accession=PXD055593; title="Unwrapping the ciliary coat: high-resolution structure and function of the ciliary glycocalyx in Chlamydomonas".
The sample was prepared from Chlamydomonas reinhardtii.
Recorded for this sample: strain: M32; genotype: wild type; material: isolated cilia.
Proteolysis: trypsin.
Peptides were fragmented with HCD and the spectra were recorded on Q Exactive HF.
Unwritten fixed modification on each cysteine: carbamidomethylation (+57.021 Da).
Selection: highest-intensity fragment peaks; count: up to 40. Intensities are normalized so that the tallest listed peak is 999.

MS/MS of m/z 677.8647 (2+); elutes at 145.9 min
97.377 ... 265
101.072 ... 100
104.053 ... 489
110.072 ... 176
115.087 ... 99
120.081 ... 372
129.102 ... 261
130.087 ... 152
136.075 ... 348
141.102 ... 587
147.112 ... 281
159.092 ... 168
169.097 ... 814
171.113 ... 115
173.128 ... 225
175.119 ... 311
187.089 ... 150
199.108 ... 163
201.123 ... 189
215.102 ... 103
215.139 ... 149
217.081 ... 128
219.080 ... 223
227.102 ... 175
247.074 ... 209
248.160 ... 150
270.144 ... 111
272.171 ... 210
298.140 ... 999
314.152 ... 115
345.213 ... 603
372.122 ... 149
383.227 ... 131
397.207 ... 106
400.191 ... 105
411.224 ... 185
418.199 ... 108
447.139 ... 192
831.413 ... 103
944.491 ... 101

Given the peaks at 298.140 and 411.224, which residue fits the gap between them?
gap=113.084; residue=leucine or isoleucine (L/I); residue mass=113.084

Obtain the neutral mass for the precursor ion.
Computed: 1353.715 Da. Method: (m/z − 1.00728) × 2.

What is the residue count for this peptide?
Its length is 14 residues.

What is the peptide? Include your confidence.
PAEILAADGATPTK - 99%

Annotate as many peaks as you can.
147.112 = y1+; 248.160 = y2+; 345.213 = y3+; 831.413 = y9+; 169.097 = b2+; 298.140 = b3+; 411.224 = b4+; 129.102 = y1-H2O+; 130.087 = y1-NH3+; 141.102 = a2+; 270.144 = a3+; 383.227 = a4+; 171.113 = int. TP-CO; 199.108 = int. TP

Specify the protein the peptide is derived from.
Uncharacterized protein (CHLRE_09g392867v5, A0A2K3DCH9), residues 2876 to 2889 (other genes whose proteins hold it: 1).